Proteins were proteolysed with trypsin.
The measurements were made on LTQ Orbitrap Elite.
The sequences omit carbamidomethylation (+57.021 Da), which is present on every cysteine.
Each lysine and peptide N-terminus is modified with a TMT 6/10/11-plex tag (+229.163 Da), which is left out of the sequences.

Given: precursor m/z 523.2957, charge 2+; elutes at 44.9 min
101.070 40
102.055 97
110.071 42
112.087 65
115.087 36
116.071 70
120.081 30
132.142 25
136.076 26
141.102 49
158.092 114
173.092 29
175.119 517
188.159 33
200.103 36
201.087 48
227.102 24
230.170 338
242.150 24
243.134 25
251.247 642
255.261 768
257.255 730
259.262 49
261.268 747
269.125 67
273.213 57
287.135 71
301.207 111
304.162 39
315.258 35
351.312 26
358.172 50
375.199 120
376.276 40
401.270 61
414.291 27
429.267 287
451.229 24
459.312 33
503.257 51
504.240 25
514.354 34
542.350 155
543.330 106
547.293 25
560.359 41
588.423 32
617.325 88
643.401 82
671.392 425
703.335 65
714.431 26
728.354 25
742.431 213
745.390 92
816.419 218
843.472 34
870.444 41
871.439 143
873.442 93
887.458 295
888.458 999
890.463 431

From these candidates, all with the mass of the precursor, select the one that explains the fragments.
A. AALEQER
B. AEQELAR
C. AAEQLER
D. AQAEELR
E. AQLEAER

The peptide is AQLEAER (E).

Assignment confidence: 0.99
Labelled peaks: {"y1": 175.119, "b4": 671.392, "cleaved tag": 230.170, "b2": 429.267, "b5": 742.431, "b3": 542.350, "y3": 375.199, "y1-NH3": 158.092, "b1": 301.207, "imm E": 102.055, "y6": 745.390, "y5": 617.325, "a4": 643.401, "y2-NH3": 287.135, "imm R-NH3": 112.087, "a2": 401.270, "a1": 273.213, "y3-NH3": 358.172, "imm Q": 101.070, "y2": 304.162, "a3": 514.354, "a5": 714.431, "y6-NH3": 728.354, "y4": 504.240}